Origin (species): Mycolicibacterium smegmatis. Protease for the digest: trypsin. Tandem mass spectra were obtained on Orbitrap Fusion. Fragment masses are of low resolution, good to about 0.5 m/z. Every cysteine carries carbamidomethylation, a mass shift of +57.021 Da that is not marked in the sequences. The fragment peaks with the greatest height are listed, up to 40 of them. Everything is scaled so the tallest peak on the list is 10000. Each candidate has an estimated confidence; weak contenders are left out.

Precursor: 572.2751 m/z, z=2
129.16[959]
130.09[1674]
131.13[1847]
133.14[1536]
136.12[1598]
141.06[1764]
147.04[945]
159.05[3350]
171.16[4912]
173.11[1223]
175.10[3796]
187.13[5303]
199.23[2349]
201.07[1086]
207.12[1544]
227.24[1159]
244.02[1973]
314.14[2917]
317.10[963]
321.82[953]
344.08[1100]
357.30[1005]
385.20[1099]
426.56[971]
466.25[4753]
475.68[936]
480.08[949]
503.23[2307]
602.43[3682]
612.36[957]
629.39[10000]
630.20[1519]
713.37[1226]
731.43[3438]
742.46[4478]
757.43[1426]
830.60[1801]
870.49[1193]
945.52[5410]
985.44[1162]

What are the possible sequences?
{"GTDQLYGYAR": "very strong, 99%"}

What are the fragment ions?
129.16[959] [?]
130.09[1674] [?]
131.13[1847] [a2]
133.14[1536] [?]
136.12[1598] [Imm-Y]
141.06[1764] [b2-H2O]
147.04[945] [?]
159.05[3350] [b2]
171.16[4912] [?]
173.11[1223] [?]
175.10[3796] [y1]
187.13[5303] [?]
199.23[2349] [?]
201.07[1086] [?]
207.12[1544] [?]
227.24[1159] [?]
244.02[1973] [?]
314.14[2917] [?]
317.10[963] [?]
321.82[953] [?]
344.08[1100] [?]
357.30[1005] [?]
385.20[1099] [b4-NH3]
426.56[971] [?]
466.25[4753] [y4]
475.68[936] [?]
480.08[949] [?]
503.23[2307] [?]
602.43[3682] [?]
612.36[957] [?]
629.39[10000] [y5]
630.20[1519] [y5 isotope]
713.37[1226] [?]
731.43[3438] [?]
742.46[4478] [y6]
757.43[1426] [?]
830.60[1801] [?]
870.49[1193] [y7]
945.52[5410] [?]
985.44[1162] [y8]

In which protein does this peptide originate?
CalR5 (MSMEI_4353, I7FQ28), residues 136 to 145.

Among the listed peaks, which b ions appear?
b2.

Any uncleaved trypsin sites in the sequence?
No.